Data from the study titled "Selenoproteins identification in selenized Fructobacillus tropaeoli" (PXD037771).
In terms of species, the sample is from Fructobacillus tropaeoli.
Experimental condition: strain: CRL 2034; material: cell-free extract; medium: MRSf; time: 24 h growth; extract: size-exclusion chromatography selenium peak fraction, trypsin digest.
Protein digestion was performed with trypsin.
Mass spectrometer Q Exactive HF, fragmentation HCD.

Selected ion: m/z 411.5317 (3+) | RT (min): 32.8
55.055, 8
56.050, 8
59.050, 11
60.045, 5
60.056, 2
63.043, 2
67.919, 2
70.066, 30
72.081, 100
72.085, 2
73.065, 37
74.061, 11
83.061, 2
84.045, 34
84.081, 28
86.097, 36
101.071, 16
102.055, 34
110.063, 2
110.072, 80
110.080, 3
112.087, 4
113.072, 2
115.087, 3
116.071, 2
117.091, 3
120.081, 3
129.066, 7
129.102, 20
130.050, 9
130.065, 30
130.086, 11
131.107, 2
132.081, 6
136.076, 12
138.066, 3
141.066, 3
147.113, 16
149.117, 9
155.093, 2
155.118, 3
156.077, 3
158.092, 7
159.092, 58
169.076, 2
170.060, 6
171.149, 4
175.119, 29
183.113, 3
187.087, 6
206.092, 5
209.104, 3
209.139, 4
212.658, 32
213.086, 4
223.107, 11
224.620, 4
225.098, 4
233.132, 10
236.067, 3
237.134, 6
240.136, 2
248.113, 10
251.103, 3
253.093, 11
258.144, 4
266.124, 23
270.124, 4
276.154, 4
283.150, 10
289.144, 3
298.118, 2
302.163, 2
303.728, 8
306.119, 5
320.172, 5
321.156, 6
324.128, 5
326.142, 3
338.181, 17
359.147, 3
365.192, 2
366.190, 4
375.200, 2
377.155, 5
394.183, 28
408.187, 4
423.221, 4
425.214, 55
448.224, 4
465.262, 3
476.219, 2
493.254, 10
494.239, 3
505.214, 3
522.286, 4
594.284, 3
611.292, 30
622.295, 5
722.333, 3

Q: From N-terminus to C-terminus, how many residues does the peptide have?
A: Peptide length = 10 residues.

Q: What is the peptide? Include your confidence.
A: GAHQVEWSYR - firm, 99%

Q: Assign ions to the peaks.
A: 60.045 immonium S | 72.081 immonium V | 84.045 immonium E-H2O | 101.071 a2 | 102.055 immonium E | 110.072 immonium H | 112.087 immonium R-NH3 | 129.066 b2 | 136.076 immonium Y | 158.092 y1-NH3 | 159.092 immonium W | 175.119 y1 | 209.104 int(AH) | 223.107 int(SY-CO) | 248.113 b3-H2O | 251.103 int(SY) | 266.124 b3 | 320.172 y2-H2O | 321.156 y2-NH3 | 338.181 y2 | 365.192 int(HQV) | 366.190 a4 | 377.155 b4-NH3 | 394.183 b4 | 408.187 y3-NH3 | 425.214 y3 | 493.254 b5 | 494.239 int(HQVE) | 611.292 y4 | 622.295 b6 | 722.333 y5-H2O